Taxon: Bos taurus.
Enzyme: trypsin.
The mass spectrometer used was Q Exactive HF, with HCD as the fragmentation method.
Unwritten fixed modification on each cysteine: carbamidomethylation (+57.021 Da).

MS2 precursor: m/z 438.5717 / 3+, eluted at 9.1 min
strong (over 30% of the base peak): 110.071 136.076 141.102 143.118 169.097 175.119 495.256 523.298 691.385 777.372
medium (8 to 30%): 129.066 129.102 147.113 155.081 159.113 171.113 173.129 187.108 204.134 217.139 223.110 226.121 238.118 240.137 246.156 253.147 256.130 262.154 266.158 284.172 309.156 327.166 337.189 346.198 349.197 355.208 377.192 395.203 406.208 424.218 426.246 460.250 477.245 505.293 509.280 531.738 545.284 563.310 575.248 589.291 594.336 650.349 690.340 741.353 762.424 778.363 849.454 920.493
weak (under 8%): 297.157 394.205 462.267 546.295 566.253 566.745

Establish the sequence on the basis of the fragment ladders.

For precursor m/z 438.5717 and charge 3+: neutral mass 1312.693 Da.

Beginning at water plus a proton (19.018), read the y ions from the C-terminus:
y1 147.113: +128.095 = K
y2 284.172: +137.059 = H
y3 355.208: +71.036 = A
y4 426.246: +71.038 = A
y5 523.298: +97.052 = P
y6 594.336: +71.038 = A
y7 691.385: +97.049 = P
y8 762.424: +71.039 = A
y9 849.454: +87.030 = S
y10 920.493: +71.039 = A
Subtract the last y ion from the whole peptide (MH+): 393.21 = unidentified residues

We read the b series from the N-terminus, starting from a proton (1.007):
b? 129.066: +128.059 = a gap consistent with Q, or A + G
b? 226.121: +97.055 = P
b? 297.157: +71.036 = A
b? 394.205: +97.048 = P

Result: [gap 128.059]PAPASAPAPAAHK, incomplete where a mass is shown.

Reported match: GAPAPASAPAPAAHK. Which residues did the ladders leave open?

128.059 Da is GA, whose residues add up to 128.059.
Whole peptide: calculated 1312.689 Da, measured 1312.693.

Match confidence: 0.99
Fragment ions: 110.071 is imm. H; 129.066 is b2; 129.102 is y1-18; 147.113 is y1; 226.121 is b3; 238.118 is PAS-18 internal; 256.130 is PAS internal; 262.154 is y5^2+; 284.172 is y2; 297.157 is b4; 327.166 is APAS internal; 337.189 is APAP internal; 346.198 is y7^2+; 355.208 is y3; 377.192 is PAAH internal; 394.205 is b5; 424.218 is PAPAS internal; 426.246 is y4; 495.256 is PAPASA internal; 509.280 is y11^2+; 523.298 is y5; 545.284 is PAPAAH internal; 594.336 is y6; 691.385 is y7; 762.424 is y8; 849.454 is y9; 920.493 is y10